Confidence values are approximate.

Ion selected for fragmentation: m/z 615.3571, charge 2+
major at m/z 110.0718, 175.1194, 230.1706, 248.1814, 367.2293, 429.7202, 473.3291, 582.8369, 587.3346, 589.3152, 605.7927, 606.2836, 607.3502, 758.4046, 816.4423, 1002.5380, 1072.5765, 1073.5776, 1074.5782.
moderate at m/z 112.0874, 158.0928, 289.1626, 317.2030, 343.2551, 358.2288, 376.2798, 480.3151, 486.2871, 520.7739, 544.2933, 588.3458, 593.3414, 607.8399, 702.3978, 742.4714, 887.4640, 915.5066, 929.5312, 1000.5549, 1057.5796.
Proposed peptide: (+229.16)-LVQATPSER
Match probability: 0.75
Close rivals: (+229.16)-LINELNER (prob. 0.15)
Measured neutral mass: 1228.700 Da
Fragment assignments, assuming the first:
intact tag: 230.1706
y1: 175.1194
b1: 343.2551
b5: 742.4714
y8: 887.4640
immonium R-NH3: 112.0874
y1-NH3: 158.0928
Further peaks fit a co-eluting peptide: (+229.16)-SSGQLNLAGR (2+, m/z 616.35): b4 589.3152, b5 702.3978, b6 816.4423, y9 915.5066, b7 929.5312, b9 1057.5796

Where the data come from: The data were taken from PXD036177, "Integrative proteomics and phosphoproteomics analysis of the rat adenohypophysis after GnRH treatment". The sample comes from Rattus norvegicus. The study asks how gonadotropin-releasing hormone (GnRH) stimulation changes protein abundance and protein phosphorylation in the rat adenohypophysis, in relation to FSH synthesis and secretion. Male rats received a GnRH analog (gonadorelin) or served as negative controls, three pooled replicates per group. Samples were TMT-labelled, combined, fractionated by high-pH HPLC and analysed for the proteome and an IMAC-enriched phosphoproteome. Experimental condition: material: adenohypophysis; multiplexed conditions: negative control and GnRH (gonadorelin) treated. Protease used: trypsin. The measurements used Q Exactive HF as the mass spectrometer and HCD for fragmentation.